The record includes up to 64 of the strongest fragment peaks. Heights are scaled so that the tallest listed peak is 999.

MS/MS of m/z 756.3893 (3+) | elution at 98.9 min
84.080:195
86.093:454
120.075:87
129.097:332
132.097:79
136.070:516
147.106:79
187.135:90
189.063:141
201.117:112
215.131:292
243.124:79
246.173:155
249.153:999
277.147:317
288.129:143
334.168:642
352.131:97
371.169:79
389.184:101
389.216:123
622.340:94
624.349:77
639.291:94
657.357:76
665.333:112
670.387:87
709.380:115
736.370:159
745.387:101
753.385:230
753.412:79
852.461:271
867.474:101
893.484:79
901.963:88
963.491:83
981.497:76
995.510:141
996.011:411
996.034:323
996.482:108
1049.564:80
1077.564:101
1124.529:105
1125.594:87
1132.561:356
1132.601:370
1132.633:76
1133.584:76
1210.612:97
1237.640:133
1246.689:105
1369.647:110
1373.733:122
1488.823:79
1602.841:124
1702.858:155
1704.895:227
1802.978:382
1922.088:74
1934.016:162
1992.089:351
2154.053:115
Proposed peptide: LYGMVTLDQ[Deamidated]IHEIMQTFVK (20%); LYGMVTLDQIHEIMQTFVK isolated at M+1 (15%)
Annotation, taking the likeliest candidate: 84.08 K-NH3 immonium, 86.09 L/I immonium, 665.33 b6, 736.37 y6-NH3, 753.39 y6, 901.96 y15²⁺, 995.51 y8, 996.01 y17²⁺, 1132.60 y9, 1602.84 y13, 2154.05 y18

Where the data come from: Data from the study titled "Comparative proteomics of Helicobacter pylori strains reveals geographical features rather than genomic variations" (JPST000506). Experimental condition: organism: Helicobacter pylori. Digestion enzyme: trypsin.